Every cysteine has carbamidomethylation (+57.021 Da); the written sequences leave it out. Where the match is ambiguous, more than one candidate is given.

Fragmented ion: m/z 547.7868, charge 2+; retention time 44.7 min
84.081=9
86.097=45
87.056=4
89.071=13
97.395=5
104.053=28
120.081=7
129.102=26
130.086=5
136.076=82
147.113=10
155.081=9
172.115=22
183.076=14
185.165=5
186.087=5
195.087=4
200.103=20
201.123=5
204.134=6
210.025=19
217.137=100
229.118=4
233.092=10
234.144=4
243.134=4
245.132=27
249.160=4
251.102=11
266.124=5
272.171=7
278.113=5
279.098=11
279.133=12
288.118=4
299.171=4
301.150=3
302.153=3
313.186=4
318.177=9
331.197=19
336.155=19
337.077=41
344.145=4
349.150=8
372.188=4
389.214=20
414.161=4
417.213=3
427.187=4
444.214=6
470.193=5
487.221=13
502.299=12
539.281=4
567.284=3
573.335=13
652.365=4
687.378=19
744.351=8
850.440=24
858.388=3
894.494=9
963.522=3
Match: MLYNAIANGK
Confidence: confident
PTMs: none | Elemental formula: C48H79N13O14S | Calculated monoisotopic mass: 1093.5590 Da | Explained intensity: 58% | Backbone bonds with an ion: 9 of 9 | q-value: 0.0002 | Protein match: Catalase (PLOB_00046201, A0ABN8PNA4) | Precursor neutral mass: 1093.559 Da
Assigned peaks: 84.081 (Imm-K-NH3) | 86.097 (Imm-L/I) | 87.056 (Imm-N) | 104.053 (Imm-M) | 129.102 (y1-H2O) | 130.086 (y1-NH3) | 136.076 (Imm-Y) | 147.113 (y1) | 186.087 (int. NA) | 204.134 (y2) | 217.137 (a2) | 245.132 (b2) | 278.113 (int. YN) | 299.171 (int. NAI) | 301.150 (y3-NH3) | 318.177 (y3) | 349.150 (int. YNA) | 372.188 (y4-NH3) | 389.214 (y4) | 417.213 (y8-NH3++) | 502.299 (y5) | 573.335 (y6) | 687.378 (y7) | 850.440 (y8) | 963.522 (y9)

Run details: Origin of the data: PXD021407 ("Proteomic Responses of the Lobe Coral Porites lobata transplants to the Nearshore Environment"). The sample was sourced from Porites lobata. Cleaved with trypsin. Spectra were recorded on Q Exactive using HCD fragmentation.